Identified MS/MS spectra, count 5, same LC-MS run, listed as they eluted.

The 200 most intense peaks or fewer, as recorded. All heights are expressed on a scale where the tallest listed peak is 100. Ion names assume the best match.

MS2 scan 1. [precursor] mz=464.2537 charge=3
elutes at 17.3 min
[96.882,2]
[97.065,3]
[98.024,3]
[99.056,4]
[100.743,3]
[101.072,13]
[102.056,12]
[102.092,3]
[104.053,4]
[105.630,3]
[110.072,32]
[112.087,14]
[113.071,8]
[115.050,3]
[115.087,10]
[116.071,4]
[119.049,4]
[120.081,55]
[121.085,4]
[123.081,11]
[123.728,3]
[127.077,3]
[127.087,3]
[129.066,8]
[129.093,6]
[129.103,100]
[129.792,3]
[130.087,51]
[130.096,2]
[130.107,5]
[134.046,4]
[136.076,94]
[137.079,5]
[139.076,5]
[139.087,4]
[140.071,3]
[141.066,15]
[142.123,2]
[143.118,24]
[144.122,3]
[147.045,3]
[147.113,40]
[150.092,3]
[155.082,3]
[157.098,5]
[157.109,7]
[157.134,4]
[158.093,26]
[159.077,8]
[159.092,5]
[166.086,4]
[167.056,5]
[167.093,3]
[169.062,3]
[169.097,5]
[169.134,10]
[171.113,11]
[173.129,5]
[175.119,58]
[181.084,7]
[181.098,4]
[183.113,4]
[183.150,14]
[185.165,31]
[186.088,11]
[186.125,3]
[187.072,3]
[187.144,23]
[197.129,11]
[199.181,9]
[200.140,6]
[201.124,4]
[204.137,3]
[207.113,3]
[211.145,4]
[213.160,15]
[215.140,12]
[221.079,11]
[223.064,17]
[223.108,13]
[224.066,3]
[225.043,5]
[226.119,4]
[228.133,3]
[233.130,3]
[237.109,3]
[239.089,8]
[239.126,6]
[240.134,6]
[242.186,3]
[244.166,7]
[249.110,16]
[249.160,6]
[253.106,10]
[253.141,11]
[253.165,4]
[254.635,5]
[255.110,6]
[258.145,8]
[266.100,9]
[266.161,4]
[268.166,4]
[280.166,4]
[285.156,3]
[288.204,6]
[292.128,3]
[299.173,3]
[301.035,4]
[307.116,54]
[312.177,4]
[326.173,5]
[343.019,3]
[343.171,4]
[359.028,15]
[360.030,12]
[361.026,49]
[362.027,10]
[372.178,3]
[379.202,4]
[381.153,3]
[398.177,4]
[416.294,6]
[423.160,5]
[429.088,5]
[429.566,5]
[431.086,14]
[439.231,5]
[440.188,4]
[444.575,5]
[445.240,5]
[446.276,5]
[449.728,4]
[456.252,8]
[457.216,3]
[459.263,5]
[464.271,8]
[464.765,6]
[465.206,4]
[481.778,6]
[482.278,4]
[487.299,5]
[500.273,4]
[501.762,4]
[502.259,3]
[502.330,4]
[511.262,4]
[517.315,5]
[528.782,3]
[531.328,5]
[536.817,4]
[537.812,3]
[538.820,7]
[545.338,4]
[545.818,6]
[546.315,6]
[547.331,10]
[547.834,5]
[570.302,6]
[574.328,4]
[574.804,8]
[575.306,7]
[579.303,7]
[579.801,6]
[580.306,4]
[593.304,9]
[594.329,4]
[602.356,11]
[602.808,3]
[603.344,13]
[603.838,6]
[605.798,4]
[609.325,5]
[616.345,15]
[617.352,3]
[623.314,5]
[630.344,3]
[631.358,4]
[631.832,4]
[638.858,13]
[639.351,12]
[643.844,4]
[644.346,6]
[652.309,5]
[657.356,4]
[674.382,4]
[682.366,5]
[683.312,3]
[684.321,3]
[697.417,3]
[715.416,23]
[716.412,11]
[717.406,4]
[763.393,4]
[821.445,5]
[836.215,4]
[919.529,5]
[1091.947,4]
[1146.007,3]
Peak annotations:
147.113: y1+
545.338: y4+
674.382: y5+
821.445: y6+
545.818: y8++
603.344: y9++
638.858: y10++
186.088: b2+
457.216: b4+
570.302: b5+
501.762: b8++
129.103: y1-H2O+
130.087: y1-NH3+
258.145: y2-H2O+
657.356: y5-NH3+
459.263: y7-NH3++
536.817: y8-H2O++
594.329: y9-H2O++
630.344: y10-NH3++
169.062: b2-NH3+
440.188: b4-NH3+
158.093: a2+
102.056: imm. E
112.087: imm. R-NH3
120.081: imm. F
121.085: imm. F isotope
502.259: b8++ isotope
546.315: y8++ isotope
Hits:
* NADRLFERLEK (99%)
Monoisotopic mass: 1389.7365 Da
Bond coverage: 9 of 10

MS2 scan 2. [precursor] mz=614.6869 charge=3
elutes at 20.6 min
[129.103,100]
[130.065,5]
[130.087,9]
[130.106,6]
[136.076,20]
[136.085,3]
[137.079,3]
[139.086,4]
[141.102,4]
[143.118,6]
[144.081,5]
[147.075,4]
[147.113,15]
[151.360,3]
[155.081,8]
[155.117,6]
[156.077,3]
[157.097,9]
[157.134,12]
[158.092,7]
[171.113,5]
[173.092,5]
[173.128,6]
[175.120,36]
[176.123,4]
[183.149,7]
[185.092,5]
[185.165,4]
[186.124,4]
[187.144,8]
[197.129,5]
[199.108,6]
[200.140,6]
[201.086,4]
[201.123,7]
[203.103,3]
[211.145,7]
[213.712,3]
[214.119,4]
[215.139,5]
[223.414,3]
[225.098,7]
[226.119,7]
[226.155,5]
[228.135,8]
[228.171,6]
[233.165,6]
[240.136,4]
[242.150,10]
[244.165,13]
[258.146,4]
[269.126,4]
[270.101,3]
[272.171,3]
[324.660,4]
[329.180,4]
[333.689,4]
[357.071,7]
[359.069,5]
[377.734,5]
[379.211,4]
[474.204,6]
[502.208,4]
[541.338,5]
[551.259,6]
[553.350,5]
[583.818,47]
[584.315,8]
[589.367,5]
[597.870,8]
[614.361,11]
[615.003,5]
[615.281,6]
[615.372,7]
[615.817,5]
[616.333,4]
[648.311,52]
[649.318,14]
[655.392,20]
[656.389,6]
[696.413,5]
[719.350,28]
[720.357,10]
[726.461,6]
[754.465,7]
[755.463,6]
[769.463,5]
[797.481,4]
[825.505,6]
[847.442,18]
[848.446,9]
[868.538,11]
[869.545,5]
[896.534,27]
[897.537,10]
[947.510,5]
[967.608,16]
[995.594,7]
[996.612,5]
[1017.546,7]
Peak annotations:
175.120: y1+
551.259: y5+
648.311: y6+
324.660: y6++
719.350: y7+
847.442: y8+
1017.546: y10+
655.392: b6+
754.465: b7+
377.734: b7++
825.505: b8+
896.534: b9+
995.594: b10+
597.870: b12++
158.092: y1-NH3+
553.350: b11-H2O++
726.461: a7+
868.538: a9+
967.608: a10+
226.119: internal-APG
242.150: internal-VAA
176.123: y1+ isotope
649.318: y6+ isotope
720.357: y7+ isotope
755.463: b7+ isotope
848.446: y8+ isotope
869.545: a9+ isotope
897.537: b9+ isotope
Hits:
* LRGTLNVAAVKAPGFGDR (99%)
Monoisotopic mass: 1841.0272 Da
Bond coverage: 9 of 17

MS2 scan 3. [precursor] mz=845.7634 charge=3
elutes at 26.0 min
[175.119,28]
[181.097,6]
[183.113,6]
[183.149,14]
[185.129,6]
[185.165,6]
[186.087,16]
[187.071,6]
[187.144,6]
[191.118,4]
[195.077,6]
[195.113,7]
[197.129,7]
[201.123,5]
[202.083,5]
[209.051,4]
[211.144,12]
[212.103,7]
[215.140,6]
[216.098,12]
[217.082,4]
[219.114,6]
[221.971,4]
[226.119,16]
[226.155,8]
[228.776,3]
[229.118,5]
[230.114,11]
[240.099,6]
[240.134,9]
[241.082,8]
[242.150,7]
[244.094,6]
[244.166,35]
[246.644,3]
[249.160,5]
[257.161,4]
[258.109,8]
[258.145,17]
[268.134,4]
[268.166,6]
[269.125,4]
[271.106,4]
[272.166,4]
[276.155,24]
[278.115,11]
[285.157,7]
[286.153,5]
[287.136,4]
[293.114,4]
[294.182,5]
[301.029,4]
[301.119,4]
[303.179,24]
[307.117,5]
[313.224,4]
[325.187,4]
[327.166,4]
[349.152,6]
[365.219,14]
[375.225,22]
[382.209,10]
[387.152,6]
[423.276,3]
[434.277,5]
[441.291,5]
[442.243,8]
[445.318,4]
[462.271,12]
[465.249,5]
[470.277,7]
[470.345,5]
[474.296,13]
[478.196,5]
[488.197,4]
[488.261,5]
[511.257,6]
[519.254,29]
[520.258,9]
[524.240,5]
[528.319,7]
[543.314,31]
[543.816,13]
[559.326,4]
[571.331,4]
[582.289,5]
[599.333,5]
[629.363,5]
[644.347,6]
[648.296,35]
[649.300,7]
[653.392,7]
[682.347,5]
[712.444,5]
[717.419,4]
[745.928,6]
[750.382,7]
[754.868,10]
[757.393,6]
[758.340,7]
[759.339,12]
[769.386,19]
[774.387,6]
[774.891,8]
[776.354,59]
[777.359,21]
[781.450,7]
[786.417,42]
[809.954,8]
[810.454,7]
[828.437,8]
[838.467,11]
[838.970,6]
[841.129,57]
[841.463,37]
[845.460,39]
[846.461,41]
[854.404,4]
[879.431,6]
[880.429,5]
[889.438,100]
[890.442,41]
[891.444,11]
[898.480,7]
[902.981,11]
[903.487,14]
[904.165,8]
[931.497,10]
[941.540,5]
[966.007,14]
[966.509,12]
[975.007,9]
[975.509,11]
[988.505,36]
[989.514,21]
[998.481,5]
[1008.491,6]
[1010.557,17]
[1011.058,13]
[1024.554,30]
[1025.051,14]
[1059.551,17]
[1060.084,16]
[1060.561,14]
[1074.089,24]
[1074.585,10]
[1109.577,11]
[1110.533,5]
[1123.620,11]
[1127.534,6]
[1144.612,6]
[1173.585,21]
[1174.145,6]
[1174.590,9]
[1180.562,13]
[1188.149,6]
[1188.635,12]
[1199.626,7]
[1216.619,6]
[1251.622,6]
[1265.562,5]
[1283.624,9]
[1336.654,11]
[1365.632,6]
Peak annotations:
175.119: y1+
303.179: y2+
519.254: y4+
648.296: y5+
776.354: y6+
889.438: y7+
988.505: y8+
1059.551: y9+
1173.585: y10+
1336.654: y11+
185.129: b2+
313.224: b3+
712.444: b7+
941.540: b9+
1199.626: b11+
774.387: b14++
286.153: y2-NH3+
758.340: y6-H2O+
759.339: y6-NH3+
423.276: b4-H2O+
462.271: b9-H2O++
269.125: internal-QGT-H2O
285.157: internal-NAV
287.136: internal-QGT
349.152: internal-YNA
387.152: internal-QEE
478.196: internal-EYNA
488.197: internal-TQEE
520.258: y4+ isotope
649.300: y5+ isotope
774.891: b14++ isotope
777.359: y6+ isotope
890.442: y7+ isotope
891.444: y7+ 2nd isotope
989.514: y8+ isotope
1060.561: y9+ isotope
1174.590: y10+ isotope
Hits:
* ALKQGTITQEEYNAVIQESEQR (99%)
Monoisotopic mass: 2534.2613 Da
Bond coverage: 14 of 21

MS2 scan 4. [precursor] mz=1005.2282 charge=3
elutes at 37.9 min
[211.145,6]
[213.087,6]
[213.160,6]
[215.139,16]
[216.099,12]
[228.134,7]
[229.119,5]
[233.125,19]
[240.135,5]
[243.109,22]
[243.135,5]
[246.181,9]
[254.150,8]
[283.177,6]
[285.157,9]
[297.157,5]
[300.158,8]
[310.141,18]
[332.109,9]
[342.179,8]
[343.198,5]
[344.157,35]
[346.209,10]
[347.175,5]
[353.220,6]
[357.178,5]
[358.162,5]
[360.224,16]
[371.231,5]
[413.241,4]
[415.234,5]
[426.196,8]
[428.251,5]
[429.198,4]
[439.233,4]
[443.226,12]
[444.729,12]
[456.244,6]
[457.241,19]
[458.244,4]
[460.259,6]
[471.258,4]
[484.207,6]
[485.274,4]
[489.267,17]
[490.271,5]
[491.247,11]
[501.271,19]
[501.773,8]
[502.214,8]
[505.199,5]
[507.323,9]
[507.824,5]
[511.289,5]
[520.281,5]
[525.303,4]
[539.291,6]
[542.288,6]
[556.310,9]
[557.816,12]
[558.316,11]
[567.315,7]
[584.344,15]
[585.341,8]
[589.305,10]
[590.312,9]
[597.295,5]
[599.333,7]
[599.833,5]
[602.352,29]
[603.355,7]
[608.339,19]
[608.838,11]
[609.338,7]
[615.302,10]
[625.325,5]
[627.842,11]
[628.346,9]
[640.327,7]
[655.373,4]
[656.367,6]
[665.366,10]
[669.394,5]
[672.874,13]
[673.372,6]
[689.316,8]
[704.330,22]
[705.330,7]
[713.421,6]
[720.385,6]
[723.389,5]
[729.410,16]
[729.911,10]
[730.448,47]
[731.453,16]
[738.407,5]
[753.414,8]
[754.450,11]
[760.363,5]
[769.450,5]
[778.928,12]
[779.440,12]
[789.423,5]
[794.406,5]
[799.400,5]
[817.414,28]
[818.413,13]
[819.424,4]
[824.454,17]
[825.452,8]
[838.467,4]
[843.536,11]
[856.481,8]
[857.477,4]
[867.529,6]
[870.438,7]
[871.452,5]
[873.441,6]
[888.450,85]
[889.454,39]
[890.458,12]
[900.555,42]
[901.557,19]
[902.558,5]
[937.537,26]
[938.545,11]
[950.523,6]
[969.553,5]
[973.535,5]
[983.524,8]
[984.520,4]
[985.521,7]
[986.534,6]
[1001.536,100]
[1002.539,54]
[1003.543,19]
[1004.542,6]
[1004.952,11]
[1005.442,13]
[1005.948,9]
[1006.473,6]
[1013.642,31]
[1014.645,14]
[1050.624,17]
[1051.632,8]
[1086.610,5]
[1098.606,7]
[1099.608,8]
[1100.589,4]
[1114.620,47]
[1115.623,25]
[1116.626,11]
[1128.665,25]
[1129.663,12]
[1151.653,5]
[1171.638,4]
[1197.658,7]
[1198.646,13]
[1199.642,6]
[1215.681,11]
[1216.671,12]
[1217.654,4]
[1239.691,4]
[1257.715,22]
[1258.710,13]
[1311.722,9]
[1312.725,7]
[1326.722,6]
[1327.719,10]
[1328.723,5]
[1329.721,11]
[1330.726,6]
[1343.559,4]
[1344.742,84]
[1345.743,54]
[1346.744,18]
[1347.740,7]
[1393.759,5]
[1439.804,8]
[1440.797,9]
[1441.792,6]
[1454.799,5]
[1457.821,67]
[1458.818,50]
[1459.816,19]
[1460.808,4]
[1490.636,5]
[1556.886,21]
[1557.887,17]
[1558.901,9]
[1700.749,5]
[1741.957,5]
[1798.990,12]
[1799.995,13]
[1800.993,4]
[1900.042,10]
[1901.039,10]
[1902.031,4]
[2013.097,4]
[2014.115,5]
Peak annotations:
246.181: y2+
360.224: y3+
489.267: y4+
602.352: y5+
730.448: y6+
843.536: y7+
900.555: y8+
1013.642: y9+
507.323: y9++
1128.665: y10+
1257.715: y11+
1344.742: y12+
672.874: y12++
1457.821: y13+
729.410: y13++
1556.886: y14+
1741.957: y16+
1798.990: y17+
1900.042: y18+
950.523: y18++
347.175: b3+
460.259: b4+
589.305: b5+
704.330: b6+
817.414: b7+
888.450: b8+
444.729: b8++
1001.536: b9+
501.271: b9++
1114.620: b10+
557.816: b10++
1215.681: b11+
608.339: b11++
1329.721: b13+
665.366: b13++
778.928: b15++
1327.719: b25++
343.198: y3-NH3+
471.258: y4-H2O+
584.344: y5-H2O+
713.421: y6-NH3+
1239.691: y11-H2O+
1326.722: y12-H2O+
1439.804: y13-H2O+
1440.797: y13-NH3+
283.177: b3-CH4SO+
525.303: b5-CH4SO+
640.327: b6-CH4SO+
344.157: b6-NH3++
753.414: b7-CH4SO+
799.400: b7-H2O+
824.454: b8-CH4SO+
870.438: b8-H2O+
937.537: b9-CH4SO+
983.524: b9-H2O+
1050.624: b10-CH4SO+
1197.658: b11-H2O+
1198.646: b11-NH3+
599.333: b11-H2O++
627.842: b12-H2O++
720.385: b14-H2O++
789.423: a7+
973.535: a9+
213.160: internal-VI
215.139: internal-LT
216.099: internal-TGG
228.134: internal-QV
229.119: internal-DI
243.109: internal-GGQ
243.135: internal-LE
285.157: internal-GQV
300.158: internal-DIA
332.109: internal-SED
342.179: internal-GGQV
353.220: internal-KLE-H2O
357.178: internal-LEN
358.162: internal-LED
371.231: internal-KLE
413.241: internal-DIAI
428.251: internal-QVIS
429.198: internal-EDIA
456.244: internal-LENV
485.274: internal-KLEN
505.199: internal-M(ox)LED
490.271: y4+ isotope
501.773: b9++ isotope
507.824: y9++ isotope
558.316: b10++ isotope
599.833: b11-H2O++ isotope
603.355: y5+ isotope
608.838: b11++ isotope
609.338: b11++ 2nd isotope
628.346: b12-H2O++ isotope
673.372: y12++ isotope
705.330: b6+ isotope
729.911: y13++ isotope
731.453: y6+ isotope
818.413: b7+ isotope
825.452: b8-CH4SO+ isotope
889.454: b8+ isotope
890.458: b8+ 2nd isotope
901.557: y8+ isotope
902.558: y8+ 2nd isotope
938.545: b9-CH4SO+ isotope
984.520: b9-H2O+ isotope
1002.539: b9+ isotope
1003.543: b9+ 2nd isotope
1004.542: b9+ 3rd isotope
1014.645: y9+ isotope
1051.632: b10-CH4SO+ isotope
1115.623: b10+ isotope
1116.626: b10+ 2nd isotope
1129.663: y10+ isotope
1199.642: b11-NH3+ isotope
1258.710: y11+ isotope
1330.726: b13+ isotope
1345.743: y12+ isotope
1346.744: y12+ 2nd isotope
1347.740: y12+ 3rd isotope
1441.792: y13-NH3+ isotope
1458.818: y13+ isotope
1459.816: y13+ 2nd isotope
1460.808: y13+ 3rd isotope
1557.887: y14+ isotope
1558.901: y14+ 2nd isotope
1799.995: y17+ isotope
1800.993: y17+ 2nd isotope
1901.039: y18+ isotope
1902.031: y18+ 2nd isotope
Hits:
* KAM(ox)LEDIAILTGGQVISEDLGIKLENVK (99%)
Monoisotopic mass: 3012.6417 Da
Bond coverage: 24 of 27

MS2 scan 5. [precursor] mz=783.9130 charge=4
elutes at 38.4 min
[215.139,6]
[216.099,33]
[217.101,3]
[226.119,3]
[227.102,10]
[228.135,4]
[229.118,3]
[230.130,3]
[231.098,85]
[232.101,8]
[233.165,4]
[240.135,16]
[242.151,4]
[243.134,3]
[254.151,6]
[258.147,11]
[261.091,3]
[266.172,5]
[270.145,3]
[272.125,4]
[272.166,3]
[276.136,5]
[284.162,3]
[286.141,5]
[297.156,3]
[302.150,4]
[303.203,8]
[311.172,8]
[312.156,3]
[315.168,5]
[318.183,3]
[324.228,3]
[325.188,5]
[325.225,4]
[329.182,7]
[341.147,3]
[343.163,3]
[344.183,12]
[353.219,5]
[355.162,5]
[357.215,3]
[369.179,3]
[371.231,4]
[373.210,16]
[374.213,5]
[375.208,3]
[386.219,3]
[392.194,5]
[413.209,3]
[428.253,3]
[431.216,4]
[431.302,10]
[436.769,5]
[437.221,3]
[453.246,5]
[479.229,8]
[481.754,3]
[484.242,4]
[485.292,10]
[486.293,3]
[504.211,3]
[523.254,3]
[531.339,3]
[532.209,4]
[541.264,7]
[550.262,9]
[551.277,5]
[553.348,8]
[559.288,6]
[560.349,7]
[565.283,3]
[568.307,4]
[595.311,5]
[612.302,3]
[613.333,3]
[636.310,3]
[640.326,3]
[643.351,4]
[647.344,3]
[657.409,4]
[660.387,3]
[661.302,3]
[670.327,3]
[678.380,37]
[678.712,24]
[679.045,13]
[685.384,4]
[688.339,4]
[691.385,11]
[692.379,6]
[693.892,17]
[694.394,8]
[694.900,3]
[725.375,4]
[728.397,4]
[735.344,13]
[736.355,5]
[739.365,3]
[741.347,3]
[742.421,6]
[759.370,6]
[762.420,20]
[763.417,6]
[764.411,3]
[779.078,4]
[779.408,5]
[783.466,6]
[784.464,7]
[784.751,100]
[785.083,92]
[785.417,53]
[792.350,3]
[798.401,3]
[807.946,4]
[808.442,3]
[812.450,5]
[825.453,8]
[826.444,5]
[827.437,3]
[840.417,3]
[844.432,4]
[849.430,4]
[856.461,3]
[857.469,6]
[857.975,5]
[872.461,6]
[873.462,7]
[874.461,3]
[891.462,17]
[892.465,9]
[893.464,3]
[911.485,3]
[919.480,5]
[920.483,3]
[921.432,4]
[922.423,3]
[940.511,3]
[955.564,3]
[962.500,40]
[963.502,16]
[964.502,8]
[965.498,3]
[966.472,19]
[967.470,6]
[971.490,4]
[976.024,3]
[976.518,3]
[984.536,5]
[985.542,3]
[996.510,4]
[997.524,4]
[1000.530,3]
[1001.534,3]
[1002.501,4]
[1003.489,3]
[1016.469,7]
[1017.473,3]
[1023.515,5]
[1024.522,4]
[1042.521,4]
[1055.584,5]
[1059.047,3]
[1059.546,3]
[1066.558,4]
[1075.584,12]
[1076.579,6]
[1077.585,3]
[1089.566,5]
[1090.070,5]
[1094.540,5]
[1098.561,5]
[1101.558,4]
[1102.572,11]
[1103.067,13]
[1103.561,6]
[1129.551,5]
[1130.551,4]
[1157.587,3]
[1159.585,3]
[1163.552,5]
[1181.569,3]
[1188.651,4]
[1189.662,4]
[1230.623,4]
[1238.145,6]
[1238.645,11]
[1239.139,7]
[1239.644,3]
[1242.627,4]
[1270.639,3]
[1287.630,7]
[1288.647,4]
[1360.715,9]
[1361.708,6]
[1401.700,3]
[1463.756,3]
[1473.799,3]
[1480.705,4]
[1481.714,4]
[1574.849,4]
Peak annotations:
303.203: y3+
431.302: y4+
560.349: y5+
691.385: y6+
762.420: y7+
891.462: y8+
962.500: y9+
481.754: y9++
1075.584: y10+
1360.715: y13+
1473.799: y14+
1574.849: y15+
1059.047: y20++
1102.572: y21++
1238.145: y24++
231.098: b2+
344.183: b3+
431.216: b4+
272.166: y5-NH3++
873.462: y8-H2O+
643.351: y12-H2O++
728.397: y14-H2O++
413.209: b4-H2O+
541.264: b5-H2O+
640.326: b6-H2O+
798.401: b8-H2O+
911.485: b9-H2O+
240.135: internal-VGT-H2O
258.147: internal-VGT
272.125: internal-AEA
286.141: internal-IGD
297.156: internal-SQV-H2O
311.172: internal-ISQ-H2O
315.168: internal-SQV
329.182: internal-ISQ
357.215: internal-EKV
371.231: internal-VGTI
373.210: internal-TISA
428.253: internal-ISQV
232.101: b2+ isotope
374.213: internal-TISA isotope
763.417: y7+ isotope
874.461: y8-H2O+ isotope
892.465: y8+ isotope
893.464: y8+ 2nd isotope
963.502: y9+ isotope
964.502: y9+ 2nd isotope
965.498: y9+ 3rd isotope
1059.546: y20++ isotope
1076.579: y10+ isotope
1077.585: y10+ 2nd isotope
1103.067: y21++ isotope
1103.561: y21++ 2nd isotope
1238.645: y24++ isotope
1239.139: y24++ 2nd isotope
1239.644: y24++ 3rd isotope
1361.708: y13+ isotope
Hits:
* TEISQVGTISANNDKTIGDLIAEAMEKVGK (99%)
Monoisotopic mass: 3131.6020 Da
Bond coverage: 17 of 29

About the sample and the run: The material is from Nitrospira moscoviensis. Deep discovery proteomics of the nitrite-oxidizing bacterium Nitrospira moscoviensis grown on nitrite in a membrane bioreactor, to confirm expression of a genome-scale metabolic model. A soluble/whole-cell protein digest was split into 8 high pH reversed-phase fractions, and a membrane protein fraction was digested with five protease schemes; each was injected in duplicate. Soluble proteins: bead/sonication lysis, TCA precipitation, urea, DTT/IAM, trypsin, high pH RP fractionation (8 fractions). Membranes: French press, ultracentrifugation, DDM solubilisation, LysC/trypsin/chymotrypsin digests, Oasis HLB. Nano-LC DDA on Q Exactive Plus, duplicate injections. Digestion enzyme: trypsin.